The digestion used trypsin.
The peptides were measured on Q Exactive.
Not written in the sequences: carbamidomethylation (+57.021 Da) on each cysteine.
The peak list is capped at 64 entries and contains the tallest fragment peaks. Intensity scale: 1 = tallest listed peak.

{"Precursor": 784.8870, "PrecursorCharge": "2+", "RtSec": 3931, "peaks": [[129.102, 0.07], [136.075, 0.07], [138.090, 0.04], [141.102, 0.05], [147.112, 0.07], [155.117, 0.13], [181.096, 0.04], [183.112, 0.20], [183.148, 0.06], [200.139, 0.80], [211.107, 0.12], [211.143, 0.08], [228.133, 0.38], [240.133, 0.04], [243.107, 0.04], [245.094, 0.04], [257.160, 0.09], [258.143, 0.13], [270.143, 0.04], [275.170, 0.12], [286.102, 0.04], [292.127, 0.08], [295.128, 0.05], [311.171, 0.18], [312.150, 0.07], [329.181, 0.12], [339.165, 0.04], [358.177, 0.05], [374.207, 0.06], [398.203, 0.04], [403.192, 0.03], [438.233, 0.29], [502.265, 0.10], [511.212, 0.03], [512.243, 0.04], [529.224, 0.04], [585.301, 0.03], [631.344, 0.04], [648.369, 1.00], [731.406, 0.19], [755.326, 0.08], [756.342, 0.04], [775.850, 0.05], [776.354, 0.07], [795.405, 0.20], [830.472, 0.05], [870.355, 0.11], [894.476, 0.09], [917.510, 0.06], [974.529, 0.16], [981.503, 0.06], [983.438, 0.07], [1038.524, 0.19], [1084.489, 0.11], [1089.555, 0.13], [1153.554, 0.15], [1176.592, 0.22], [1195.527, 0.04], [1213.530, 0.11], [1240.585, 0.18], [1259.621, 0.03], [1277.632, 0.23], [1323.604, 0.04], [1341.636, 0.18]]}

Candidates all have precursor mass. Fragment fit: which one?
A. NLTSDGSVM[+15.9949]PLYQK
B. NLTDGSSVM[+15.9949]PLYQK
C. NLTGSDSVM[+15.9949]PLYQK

Candidate A: NLTSDGSVM[+15.9949]PLYQK. b and y ions matched in the spectrum: 13 for A, 11 for B and 11 for C.

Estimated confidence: very high, 99%
Interpreted peaks:
ion	m/z
y1	147.112
y2	275.170
y3	438.233
y5	648.369
y6	795.405
y7	894.476
y8	981.503
y9	1038.524
y10	1153.554
y11	1240.585
y12	1341.636
b2	228.133
b3	329.181
y1-H2O	129.102
y2-H2O	257.160
y2-NH3	258.143
y5-NH3	631.344
y6-CH4SO	731.406
y7-CH4SO	830.472
y8-CH4SO	917.510
y9-CH4SO	974.529
y10-CH4SO	1089.555
y11-CH4SO	1176.592
y12-CH4SO	1277.632
b2-NH3	211.107
b3-H2O	311.171
b4-H2O	398.203
a2	200.139
int PL-CO	183.148
int PL	211.143
int M[+15.9949]P	245.094
int YQ	292.127
int M[+15.9949]PL	358.177
int PLY	374.207
int PLYQ	502.265
immonium Y	136.075